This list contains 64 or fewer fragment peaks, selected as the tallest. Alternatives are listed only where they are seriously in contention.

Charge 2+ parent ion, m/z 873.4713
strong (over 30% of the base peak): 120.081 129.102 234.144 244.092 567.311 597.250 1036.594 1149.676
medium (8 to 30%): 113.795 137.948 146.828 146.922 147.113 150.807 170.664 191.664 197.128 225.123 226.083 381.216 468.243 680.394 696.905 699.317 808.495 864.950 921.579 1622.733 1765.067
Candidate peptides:
1) (-17.03)-QLENELDLKLVSFSK (0.99)
Mods: cyclisation to pyroglutamate on the N-terminus
Elemental formula: C79H128N18O26
Matched intensity: 80%
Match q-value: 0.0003
From protein: Golgi SNAP receptor complex member 1 (GOSR1, O95249)
Residues: 18-32
Order not shown by the fragments: Q1-L2, E3-E5
Ions assigned: Imm-F = 120.081, y1-H2O+ = 129.102, y1+ = 147.113, a2+ = 197.128, b2+ = 225.123, EN-H2O internal = 226.083, y2+ = 234.144, EN internal = 244.092, y3+ = 381.216, y4+ = 468.243, y5+ = 567.311, b5+ = 597.250, y6+ = 680.394, y7+ = 808.495, p-NH3++ = 864.950, y8+ = 921.579, y9+ = 1036.594, y10+ = 1149.676

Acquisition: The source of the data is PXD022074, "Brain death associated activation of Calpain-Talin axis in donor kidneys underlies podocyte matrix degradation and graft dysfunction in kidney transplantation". Derived from Homo sapiens. The sample: run type: fraction series; material: kidney cortex biopsy, pooled; fraction: gel slice 19. The sample was digested using trypsin. What were the spectra measured on? Q Exactive HF.